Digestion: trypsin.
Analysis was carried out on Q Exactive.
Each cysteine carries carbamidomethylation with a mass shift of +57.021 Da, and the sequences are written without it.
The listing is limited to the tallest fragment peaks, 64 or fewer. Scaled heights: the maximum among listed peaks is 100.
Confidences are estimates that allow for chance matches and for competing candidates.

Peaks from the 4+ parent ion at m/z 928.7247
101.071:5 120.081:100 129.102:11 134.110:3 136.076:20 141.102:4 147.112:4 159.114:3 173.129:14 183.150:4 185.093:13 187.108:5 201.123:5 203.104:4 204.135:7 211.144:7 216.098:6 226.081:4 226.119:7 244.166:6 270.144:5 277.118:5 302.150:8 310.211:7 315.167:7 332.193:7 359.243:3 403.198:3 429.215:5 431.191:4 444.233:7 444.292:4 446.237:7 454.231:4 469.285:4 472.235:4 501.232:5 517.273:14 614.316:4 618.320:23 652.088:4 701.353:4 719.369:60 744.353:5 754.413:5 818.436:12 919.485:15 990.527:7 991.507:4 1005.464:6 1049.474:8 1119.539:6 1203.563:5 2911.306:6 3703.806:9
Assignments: y1 = 147.112, y2 = 204.135, y3 = 332.193, y4 = 446.237, y5 = 517.273, y6 = 618.320, y7 = 719.369, y8 = 818.436, y9 = 919.485, y10 = 990.527, b2 = 187.108, b10 = 1049.474, y1-18 = 129.102, y3-17 = 315.167, y4-17 = 429.215, y7-18 = 701.353, y21-17(2+) = 1119.539, b3-18 = 270.144, b5-18 = 472.235, a2 = 159.114, internal-TV-28 = 173.129, internal-PL-28 = 183.150, internal-TT-18 = 185.093, internal-TV = 201.123, internal-TT = 203.104, internal-PL = 211.144, internal-SQ = 216.098, internal-FE = 277.118, internal-PLV = 310.211, internal-SQTN = 431.191, internal-NEPL = 454.231, imm Q = 101.071, imm F = 120.081
Matches: {"VSTTTSQTNEPLVVFELDKEGADIFATVTTANQGK": "fairly confident"}
PTMs: none | Molecular formula: C161H259N41O59 | Calculated mass: 3710.8527 Da | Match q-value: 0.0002 | Protein: Protein translocase subunit SecD (secD, A0AA87NUB8) | Precursor neutral mass: 3710.870 Da | Residues whose order the peaks leave open: V1-S2, T3-E10, P11-F25